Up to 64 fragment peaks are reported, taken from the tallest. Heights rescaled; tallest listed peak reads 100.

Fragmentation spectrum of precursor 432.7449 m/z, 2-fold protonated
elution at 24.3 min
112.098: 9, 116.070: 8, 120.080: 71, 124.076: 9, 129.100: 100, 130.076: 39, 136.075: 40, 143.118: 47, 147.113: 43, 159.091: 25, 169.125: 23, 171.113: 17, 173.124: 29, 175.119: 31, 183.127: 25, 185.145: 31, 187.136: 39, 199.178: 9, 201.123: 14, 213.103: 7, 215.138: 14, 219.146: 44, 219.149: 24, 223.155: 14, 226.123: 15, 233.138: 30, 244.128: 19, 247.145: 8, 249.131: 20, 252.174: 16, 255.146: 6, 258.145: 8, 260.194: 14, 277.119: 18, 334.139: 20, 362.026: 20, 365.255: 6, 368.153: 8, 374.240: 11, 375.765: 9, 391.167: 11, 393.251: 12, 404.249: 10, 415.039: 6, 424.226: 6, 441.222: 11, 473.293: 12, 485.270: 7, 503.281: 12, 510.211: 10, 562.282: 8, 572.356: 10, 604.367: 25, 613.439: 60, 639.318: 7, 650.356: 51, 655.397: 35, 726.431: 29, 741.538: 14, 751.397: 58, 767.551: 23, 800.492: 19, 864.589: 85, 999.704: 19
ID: ITFENLK
Match confidence: medium, 75%
Other possibilities: LTFEINK (very low, 20%)
Measured neutral mass: 863.475 Da
Ions assigned (top candidate): imm. F 120.080, y(1) 147.113, b(2) 215.138, y(2) 260.194, y(3) 374.240, precursor-NH3^2 424.226, y(4)-H2O 485.270, y(4) 503.281, y(5) 650.356, y(6) 751.397

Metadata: Cleaved with trypsin.